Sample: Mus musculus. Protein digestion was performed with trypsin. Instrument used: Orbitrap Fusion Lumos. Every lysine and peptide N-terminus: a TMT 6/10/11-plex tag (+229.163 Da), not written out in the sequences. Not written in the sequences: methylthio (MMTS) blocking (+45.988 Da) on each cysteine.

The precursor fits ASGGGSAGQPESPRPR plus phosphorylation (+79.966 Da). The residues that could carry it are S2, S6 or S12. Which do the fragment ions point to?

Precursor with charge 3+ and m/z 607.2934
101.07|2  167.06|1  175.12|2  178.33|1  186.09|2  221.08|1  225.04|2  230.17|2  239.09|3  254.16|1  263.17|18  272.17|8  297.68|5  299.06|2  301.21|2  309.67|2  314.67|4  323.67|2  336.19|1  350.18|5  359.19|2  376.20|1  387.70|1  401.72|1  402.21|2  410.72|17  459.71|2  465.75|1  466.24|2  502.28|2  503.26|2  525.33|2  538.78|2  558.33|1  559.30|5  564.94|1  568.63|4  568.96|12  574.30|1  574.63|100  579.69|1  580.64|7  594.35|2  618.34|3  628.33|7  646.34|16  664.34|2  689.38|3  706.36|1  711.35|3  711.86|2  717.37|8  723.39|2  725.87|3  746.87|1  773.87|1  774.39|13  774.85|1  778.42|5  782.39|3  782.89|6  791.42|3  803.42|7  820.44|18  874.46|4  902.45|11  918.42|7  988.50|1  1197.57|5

For b6 at 646.34, b7 at 717.37 and b9 at 902.45, S12 gives a match and placement on S6 gives none. It is S12, and not S2, that fits b6 at 646.34, b7 at 717.37 and b9 at 902.45. S12 is the site: ASGGGSAGQPES(ph)PRPR.

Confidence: confident
Peak annotations: imm. Q = 101.07; y1 = 175.12; int(GQ) = 186.09; whole tag = 230.17; y2-H2O = 254.16; y4^2+ = 263.17; y2 = 272.17; y5-H3PO4^2+ = 297.68; b1 = 301.21; y7-H3PO4^2+ = 410.72; y7^2+ = 459.71; b4 = 502.28; y9-H3PO4^2+ = 503.26; y4 = 525.33; y10-H3PO4^2+ = 538.78; b5 = 559.30; parent-H3PO4^3+ = 574.63; y5-H3PO4 = 594.35; a6 = 618.34; b6-H2O = 628.33; b6 = 646.34; a7 = 689.38; y15-H3PO4^2+ = 711.35; b7 = 717.37; y6-H3PO4 = 723.39; b14-H3PO4^2+ = 725.87; b8 = 774.39; b14^2+ = 774.85; y7-H3PO4 = 820.44; a9 = 874.46; b9 = 902.45; y7 = 918.42; b12-H3PO4 = 1197.57